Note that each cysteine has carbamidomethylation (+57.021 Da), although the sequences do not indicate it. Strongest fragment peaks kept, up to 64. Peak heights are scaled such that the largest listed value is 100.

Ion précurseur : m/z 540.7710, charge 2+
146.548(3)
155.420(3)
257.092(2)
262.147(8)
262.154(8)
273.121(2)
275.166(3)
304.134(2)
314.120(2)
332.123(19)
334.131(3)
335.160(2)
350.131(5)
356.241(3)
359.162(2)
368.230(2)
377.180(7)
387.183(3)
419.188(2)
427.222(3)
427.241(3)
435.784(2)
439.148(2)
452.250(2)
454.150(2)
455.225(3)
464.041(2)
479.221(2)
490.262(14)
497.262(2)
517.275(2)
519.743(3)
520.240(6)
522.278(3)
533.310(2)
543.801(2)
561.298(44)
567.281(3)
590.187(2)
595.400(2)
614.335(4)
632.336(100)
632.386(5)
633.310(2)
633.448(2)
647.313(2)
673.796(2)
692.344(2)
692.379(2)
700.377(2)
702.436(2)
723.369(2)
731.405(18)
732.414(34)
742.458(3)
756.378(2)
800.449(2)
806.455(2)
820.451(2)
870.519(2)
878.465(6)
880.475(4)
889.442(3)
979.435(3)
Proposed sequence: DSFVAALN[Deamidated]SR (99%)
Mods: deamidation on N8
Monoisotopic mass: 1079.5247 Da
Intensity explained: 59%
Organism: Schizosaccharomyces pombe
Observed mass: 1079.527 Da
Stretches of unproven order: D1-S2, S9-R10
Peak assignments: 262.154 y2, 377.180 y3, 490.262 y4, 561.298 y5, 632.336 y6, 731.405 y7, 878.465 y8, 350.131 b3, 520.240 b5, 359.162 y3-H2O, 614.335 y6-H2O, 332.123 b3-H2O

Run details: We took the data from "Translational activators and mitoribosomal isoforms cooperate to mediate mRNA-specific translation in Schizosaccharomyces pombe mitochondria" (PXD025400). The origin of the sample is Schizosaccharomyces pombe 927. Proteolytic enzyme: trypsin. The mass spectrometer was timsTOF Pro.